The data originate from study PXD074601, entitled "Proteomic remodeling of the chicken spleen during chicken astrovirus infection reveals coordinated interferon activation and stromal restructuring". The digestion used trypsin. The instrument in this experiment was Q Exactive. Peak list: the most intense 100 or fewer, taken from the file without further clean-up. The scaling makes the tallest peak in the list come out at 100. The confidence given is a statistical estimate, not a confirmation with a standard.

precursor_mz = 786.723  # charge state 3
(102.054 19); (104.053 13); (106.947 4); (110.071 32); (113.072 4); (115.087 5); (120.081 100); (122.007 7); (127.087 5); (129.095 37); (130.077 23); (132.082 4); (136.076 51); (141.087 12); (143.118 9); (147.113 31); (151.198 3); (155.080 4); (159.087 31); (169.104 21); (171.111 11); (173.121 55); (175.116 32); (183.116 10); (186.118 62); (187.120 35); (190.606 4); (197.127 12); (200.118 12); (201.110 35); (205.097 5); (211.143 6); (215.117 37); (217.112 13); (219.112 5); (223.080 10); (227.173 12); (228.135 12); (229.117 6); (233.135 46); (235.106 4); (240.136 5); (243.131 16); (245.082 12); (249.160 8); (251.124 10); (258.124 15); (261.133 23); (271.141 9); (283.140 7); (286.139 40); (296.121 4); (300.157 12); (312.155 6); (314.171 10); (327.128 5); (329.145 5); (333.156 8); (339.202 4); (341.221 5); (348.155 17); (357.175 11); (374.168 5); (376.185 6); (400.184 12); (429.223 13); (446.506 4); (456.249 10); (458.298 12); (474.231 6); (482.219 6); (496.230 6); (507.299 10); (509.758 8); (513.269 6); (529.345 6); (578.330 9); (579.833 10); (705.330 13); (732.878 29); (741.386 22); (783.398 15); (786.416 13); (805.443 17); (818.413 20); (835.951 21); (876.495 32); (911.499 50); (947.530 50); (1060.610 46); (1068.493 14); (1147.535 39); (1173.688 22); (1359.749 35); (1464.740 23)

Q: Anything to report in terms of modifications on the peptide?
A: Nope.

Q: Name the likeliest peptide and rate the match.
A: RYQEQLEAEIDEIYANFVK
Confidence: 0.99
Competing matches: none found

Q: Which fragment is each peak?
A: [(147.11, "y1"), (197.13, "y3^2+"), (507.30, "y4"), (578.33, "y5"), (741.39, "y6"), (705.33, "b5"), (818.41, "b6"), (474.23, "b7^2+"), (509.76, "b8^2+"), (1147.54, "b9"), (102.05, "imm. E"), (120.08, "imm. F"), (136.08, "imm. Y")]

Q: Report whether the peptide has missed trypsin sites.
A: Missed after R1; count 1.